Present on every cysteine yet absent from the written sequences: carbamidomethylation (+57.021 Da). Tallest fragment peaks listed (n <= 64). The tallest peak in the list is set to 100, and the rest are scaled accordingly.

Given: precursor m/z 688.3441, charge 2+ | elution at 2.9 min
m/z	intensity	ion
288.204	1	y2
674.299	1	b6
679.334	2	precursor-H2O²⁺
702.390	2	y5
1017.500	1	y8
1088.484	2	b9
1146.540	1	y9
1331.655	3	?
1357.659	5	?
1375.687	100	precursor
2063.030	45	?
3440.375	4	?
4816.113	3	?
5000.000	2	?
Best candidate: TKEAEDERELR, 90%
Modified residues: none
Elemental formula: C55H94N18O23
Calculated monoisotopic mass: 1374.6739 Da
Error: -0.2 ppm
Bonds covered: 4 of 10
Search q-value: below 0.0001
Stretches of unproven order: T1-K2, A4-D6, E7-E9, L10-R11

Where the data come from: Source species: Adineta vaga. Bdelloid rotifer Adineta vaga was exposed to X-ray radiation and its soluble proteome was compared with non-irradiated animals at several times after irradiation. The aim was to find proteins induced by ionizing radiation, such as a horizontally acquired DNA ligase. Recorded for this sample: material: whole animal soluble protein extract. Digestion was done with trypsin. The experiment used timsTOF Pro as its mass spectrometer.